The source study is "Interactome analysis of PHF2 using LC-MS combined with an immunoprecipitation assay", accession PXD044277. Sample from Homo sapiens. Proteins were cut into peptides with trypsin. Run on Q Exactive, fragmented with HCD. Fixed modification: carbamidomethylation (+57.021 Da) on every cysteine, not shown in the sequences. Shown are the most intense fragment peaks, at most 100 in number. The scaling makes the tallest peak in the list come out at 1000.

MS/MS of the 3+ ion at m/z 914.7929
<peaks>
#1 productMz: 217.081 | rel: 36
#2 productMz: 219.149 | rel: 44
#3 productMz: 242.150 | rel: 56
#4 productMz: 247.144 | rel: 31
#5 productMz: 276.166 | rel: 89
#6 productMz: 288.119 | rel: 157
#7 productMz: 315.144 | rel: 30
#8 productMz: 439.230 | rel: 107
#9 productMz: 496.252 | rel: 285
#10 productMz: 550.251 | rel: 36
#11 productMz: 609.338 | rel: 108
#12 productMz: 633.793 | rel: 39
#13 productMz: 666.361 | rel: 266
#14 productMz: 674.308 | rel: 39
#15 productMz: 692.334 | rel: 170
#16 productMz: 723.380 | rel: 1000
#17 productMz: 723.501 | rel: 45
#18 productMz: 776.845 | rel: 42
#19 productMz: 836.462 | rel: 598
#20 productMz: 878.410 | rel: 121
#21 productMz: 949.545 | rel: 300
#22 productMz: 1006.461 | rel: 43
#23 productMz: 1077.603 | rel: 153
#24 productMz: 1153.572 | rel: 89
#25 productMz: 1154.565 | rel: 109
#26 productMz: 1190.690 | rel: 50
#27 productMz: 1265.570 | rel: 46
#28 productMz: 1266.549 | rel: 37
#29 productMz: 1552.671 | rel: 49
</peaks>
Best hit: VFSSEAAWQCVSEALQILGGLGYTR
Estimated confidence: 99%
Modifications: only the fixed ones
Matched intensity: 91%
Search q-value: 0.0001
Protein match: Complex I assembly factor ACAD9, mitochondrial (ACAD9, Q9H845)
Species: Homo sapiens
Precursor neutral mass: 2741.357 Da
Interpreted peaks: y2+ 276.166 | y3+ 439.230 | y4+ 496.252 | y5+ 609.338 | y6+ 666.361 | y7+ 723.380 | y8+ 836.462 | y9+ 949.545 | y10+ 1077.603 | y11+ 1190.690 | b2+ 247.144 | b5+ 550.251 | b7+ 692.334 | b8+ 878.410 | b9+ 1006.461 | b11+ 1265.570 | b14+ 1552.671 | b7-H2O+ 674.308 | a2+ 219.149 | internal-SE 217.081 | internal-LQ 242.150 | internal-SEA 288.119 | internal-WQ 315.144